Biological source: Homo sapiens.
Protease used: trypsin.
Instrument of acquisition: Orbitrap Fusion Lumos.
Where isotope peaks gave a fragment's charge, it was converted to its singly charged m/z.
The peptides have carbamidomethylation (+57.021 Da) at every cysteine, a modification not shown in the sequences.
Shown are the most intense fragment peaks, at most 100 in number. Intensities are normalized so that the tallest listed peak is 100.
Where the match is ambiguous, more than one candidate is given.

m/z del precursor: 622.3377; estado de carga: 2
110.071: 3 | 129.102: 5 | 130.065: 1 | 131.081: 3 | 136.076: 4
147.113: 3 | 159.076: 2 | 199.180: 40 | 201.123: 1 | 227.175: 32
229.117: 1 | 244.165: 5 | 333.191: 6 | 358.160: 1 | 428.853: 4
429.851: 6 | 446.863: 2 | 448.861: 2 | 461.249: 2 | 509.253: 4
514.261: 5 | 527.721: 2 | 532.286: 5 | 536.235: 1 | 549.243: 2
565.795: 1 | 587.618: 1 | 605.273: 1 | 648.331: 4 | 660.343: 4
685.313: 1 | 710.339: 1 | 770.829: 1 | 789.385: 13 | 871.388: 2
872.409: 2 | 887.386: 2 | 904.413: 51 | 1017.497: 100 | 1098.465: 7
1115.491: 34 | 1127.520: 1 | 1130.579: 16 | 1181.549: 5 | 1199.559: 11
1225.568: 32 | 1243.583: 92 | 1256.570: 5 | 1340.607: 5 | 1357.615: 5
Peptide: ILLDEQAQWK [0.99]
Modified residues: none
Elemental formula: C57H90N14O17
Theoretical neutral mass: 1242.6608 Da
Error: +0.0 ppm
Intensity explained: 53%
Backbone bonds with an ion: 9 of 9
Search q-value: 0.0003
Protein match: Intercellular adhesion molecule 2 (ICAM2, P13598)
Protein positions: 67-76
Residues the ladder does not order: none
Ion assignments:
y8+ 1017.497
y7+ 904.413
a2+ 199.180
b2+ 227.175
y9+ 1130.579
y6+ 789.385
y2+ 333.191
y1-H2O+ 129.102
y4+ 532.286
y8++ 509.253
y5+ 660.343
y1+ 147.113
y3+ 461.249
y7-NH3+ 887.386
y9++ 565.795
LD-CO internal 201.123
LDE internal 358.160
LD internal 229.117